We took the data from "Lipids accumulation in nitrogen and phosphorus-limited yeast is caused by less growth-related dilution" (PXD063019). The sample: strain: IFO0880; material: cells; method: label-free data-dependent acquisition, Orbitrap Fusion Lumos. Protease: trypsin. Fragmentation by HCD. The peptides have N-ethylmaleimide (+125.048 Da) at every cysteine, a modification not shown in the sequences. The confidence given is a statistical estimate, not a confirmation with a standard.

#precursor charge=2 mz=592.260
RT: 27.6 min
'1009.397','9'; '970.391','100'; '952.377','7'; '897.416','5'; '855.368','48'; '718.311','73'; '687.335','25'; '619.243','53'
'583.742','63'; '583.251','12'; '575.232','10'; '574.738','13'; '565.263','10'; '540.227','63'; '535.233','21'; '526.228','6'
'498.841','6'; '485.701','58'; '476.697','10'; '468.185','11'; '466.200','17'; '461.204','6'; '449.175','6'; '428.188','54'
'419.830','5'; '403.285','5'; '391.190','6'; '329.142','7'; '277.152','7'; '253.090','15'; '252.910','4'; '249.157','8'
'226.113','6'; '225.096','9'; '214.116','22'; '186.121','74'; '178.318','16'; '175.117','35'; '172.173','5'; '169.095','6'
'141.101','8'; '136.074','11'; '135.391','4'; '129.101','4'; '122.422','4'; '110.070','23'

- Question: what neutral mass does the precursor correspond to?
  1182.505 Da, i.e. (m/z − 1.00728) × 2.

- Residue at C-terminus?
  Arginine, i.e. R.

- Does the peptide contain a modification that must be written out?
  No, none.

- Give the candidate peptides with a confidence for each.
  NVDHVCTDR (prob. 0.99)

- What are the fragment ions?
  175.117	y1
391.190	y3
619.243	y4
718.311	y5
855.368	y6
428.188	y6++
970.391	y7
485.701	y7++
535.233	y8++
214.116	b2
329.142	b3
466.200	b4
565.263	b5
1009.397	b8
952.377	y7-H2O
476.697	y7-H2O++
526.228	y8-H2O++
449.175	b4-NH3
186.121	a2
583.251	p-H2O++
583.742	p-NH3++
225.096	internal-DH-CO
253.090	internal-DH
110.070	immonium H

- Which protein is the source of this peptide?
  Tubulin beta chain (RHTO0S_06e07888g, A0A061AWI8, Rhodotorula toruloides), residues 39 to 47 (other genes whose proteins hold it: 2).